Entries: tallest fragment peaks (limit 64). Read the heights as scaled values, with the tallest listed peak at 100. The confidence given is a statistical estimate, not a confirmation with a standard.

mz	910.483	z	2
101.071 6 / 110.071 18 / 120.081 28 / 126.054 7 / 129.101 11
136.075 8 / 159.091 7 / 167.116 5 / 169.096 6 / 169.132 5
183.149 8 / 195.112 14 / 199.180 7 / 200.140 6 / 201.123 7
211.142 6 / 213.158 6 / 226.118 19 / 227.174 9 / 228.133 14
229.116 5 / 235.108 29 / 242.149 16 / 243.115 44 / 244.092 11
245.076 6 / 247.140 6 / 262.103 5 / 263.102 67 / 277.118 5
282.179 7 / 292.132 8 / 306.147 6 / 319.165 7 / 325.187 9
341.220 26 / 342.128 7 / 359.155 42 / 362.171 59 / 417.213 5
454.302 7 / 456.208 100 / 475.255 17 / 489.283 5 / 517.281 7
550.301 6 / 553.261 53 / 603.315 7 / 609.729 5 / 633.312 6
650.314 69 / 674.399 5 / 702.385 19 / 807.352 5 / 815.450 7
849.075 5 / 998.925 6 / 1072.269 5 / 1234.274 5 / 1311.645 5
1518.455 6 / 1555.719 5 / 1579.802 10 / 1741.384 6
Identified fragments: 101.071 (imm(Q)), 120.081 (imm(F)), 167.116 (internal PP-CO), 195.112 (internal PP), 199.180 (internal II-CO), 200.140 (internal QV-CO), 213.158 (internal VI), 226.118 (internal QP), 227.174 (internal II), 228.133 (internal QV), 235.108 (a2), 242.149 (internal IQ), 244.092 (y2-H2O), 245.076 (y2-NH3), 262.103 (y2), 263.102 (b2), 341.220 (internal VIQ), 342.128 (y3-NH3), 359.155 (y3), 362.171 (b3), 454.302 (internal IQVI), 456.208 (y4), 475.255 (b4), 553.261 (y5), 603.315 (b5), 650.314 (y6), 702.385 (b6)
What it could be:
- DFVIQVIINQPPPPQD (0.99)
Mods: none; Intensity explained: 70%; Order not fixed by the main ion series: D1-F2, I7-Q10, Q15-D16

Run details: The sample: run type: standard. Fragment ions were generated by HCD. Material: synthetic peptides.